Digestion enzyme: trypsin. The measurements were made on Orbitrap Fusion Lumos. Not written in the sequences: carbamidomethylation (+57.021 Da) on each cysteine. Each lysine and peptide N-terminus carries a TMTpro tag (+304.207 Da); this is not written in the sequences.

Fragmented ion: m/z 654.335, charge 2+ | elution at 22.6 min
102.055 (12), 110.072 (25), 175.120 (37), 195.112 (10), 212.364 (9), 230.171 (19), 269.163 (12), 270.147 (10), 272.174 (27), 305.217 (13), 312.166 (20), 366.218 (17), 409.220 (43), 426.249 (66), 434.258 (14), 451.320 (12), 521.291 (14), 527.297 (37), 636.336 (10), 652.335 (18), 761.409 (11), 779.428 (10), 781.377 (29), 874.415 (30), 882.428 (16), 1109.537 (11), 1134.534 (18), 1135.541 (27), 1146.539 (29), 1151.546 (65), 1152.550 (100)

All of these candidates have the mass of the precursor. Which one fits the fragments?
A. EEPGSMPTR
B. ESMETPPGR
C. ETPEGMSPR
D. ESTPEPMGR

ESMETPPGR, choice B. Count of matched b and y ions: 3 for A, 9 for B, 5 for C and 4 for D.

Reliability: near certain, 99%
Peaks accounted for: 102.055 (Imm-E) | 175.120 (y1) | 305.217 (intact tag) | 312.166 (y3-NH3) | 409.220 (y4-NH3) | 426.249 (y4) | 434.258 (b1) | 521.291 (b2) | 527.297 (y5) | 652.335 (b3) | 781.377 (b4) | 874.415 (y8) | 882.428 (b5)